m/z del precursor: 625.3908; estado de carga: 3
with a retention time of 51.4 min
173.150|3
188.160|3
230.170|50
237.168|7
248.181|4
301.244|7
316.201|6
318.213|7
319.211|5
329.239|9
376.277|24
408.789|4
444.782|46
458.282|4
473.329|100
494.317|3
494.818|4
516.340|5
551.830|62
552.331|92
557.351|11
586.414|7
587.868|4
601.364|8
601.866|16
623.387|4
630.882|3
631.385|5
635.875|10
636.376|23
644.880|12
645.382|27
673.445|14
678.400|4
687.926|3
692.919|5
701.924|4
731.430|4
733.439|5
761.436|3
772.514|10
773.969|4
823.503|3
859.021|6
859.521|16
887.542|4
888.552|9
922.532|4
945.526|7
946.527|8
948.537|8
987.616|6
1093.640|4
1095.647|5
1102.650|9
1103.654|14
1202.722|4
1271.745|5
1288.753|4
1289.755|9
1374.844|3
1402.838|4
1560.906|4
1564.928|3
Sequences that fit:
1) (tmt)-VK(tmt)SDVDVSLPK(tmt)	firm, 99%
Modifications: a TMT 6/10/11-plex tag on the N-terminus, a TMT 6/10/11-plex tag on K2 and a TMT 6/10/11-plex tag on K11
Molecular formula: C76[13C]12H151N16[15N]3O24
Intensity explained: 52%
Bonds covered: 8 of 10
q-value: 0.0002
Explained peaks: 230.170 -> tag ion; 237.168 -> y2(2+); 301.244 -> a1; 329.239 -> b1; 376.277 -> y1; 444.782 -> b4(2+); 473.329 -> y2; 494.317 -> b5(2+); 551.830 -> b6(2+); 586.414 -> y3; 601.364 -> b7(2+); 635.875 -> b8-H2O(2+); 644.880 -> b8(2+); 673.445 -> y4; 772.514 -> y5; 887.542 -> y6; 888.552 -> b4; 987.616 -> b5; 1102.650 -> b6; 1288.753 -> b8

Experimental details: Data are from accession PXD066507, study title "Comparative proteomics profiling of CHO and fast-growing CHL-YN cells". Organism of origin: Cricetulus griseus. Enzymatic digestion was performed using trypsin. Instrument and fragmentation method: Orbitrap Fusion Lumos, HCD.